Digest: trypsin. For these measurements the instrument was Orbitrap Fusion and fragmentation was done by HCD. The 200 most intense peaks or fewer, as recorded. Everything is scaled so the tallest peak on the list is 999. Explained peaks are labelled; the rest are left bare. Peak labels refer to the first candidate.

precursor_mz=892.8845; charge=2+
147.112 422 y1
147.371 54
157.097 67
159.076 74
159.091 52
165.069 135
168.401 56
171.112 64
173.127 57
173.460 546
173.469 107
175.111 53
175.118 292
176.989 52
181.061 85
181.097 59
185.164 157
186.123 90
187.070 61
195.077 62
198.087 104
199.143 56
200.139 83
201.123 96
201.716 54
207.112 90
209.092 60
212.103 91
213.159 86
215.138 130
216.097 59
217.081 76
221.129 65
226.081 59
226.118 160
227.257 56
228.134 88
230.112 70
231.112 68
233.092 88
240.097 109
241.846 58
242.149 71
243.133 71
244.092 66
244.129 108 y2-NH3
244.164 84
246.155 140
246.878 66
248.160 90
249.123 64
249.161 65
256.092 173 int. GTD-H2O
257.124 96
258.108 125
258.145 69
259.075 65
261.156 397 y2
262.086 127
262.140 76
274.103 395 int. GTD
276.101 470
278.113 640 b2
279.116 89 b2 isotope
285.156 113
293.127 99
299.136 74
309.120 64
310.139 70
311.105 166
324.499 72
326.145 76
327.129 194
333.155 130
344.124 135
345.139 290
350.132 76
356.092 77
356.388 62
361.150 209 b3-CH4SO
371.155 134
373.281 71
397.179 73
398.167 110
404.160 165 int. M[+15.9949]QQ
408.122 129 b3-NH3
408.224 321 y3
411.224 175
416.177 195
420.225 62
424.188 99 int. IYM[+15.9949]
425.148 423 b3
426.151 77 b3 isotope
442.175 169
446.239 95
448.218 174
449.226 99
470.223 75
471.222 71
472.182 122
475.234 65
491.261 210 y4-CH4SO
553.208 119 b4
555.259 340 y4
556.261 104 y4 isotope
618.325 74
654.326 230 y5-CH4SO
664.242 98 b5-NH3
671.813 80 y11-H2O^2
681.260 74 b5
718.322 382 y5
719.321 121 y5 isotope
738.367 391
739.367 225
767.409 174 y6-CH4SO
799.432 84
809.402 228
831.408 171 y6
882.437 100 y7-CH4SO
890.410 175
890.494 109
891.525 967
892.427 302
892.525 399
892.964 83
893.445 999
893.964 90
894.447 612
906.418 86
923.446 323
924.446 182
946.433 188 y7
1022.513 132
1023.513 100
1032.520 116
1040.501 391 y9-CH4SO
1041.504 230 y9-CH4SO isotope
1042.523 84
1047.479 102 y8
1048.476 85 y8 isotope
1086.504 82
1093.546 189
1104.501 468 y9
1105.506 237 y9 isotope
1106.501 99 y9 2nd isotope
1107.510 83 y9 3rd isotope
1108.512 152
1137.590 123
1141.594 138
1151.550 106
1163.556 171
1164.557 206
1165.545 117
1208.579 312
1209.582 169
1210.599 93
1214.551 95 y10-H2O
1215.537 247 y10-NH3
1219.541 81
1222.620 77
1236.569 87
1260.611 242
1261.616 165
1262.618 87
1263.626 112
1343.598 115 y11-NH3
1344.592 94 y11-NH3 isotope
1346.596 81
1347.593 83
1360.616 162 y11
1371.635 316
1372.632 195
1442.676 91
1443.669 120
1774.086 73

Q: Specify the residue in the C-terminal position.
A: K = lysine.

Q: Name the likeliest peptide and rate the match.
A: YNM[+15.9949]QQGTDIYM[+15.9949]FNK, probability 99%

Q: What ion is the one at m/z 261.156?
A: mz=261.156; ion=y2; description=the last 2 residues (NK), charge 1+